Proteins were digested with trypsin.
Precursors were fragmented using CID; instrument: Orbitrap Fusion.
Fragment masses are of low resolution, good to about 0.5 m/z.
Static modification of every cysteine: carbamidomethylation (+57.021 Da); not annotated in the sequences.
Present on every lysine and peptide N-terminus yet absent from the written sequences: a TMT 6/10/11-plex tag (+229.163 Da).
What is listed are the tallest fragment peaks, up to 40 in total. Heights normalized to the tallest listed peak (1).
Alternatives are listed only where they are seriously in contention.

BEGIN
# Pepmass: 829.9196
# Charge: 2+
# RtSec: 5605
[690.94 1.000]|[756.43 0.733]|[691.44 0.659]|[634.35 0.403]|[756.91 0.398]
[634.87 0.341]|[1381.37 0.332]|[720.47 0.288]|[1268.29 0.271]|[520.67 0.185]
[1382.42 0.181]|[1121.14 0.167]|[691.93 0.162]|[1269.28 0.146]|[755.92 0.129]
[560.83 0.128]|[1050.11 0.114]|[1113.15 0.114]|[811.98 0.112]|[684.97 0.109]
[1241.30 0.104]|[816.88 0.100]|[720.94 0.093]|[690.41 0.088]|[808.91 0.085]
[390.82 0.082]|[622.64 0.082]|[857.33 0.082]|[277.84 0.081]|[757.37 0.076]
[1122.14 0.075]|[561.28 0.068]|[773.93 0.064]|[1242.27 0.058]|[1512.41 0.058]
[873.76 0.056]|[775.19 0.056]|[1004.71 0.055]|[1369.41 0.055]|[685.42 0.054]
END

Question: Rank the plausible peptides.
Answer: TATAAEEFAFLMQ, probability 99%

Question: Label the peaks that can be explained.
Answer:
m/z 756.43: y6
m/z 1381.37: b11
m/z 1268.29: b10
m/z 1382.42: b11 iso1
m/z 1121.14: b9
m/z 1269.28: b10 iso1
m/z 1050.11: b8
m/z 390.82: y3
m/z 277.84: y2
m/z 1122.14: b9 iso1
m/z 773.93: b6
m/z 1512.41: b12

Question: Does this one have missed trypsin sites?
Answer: No site was missed.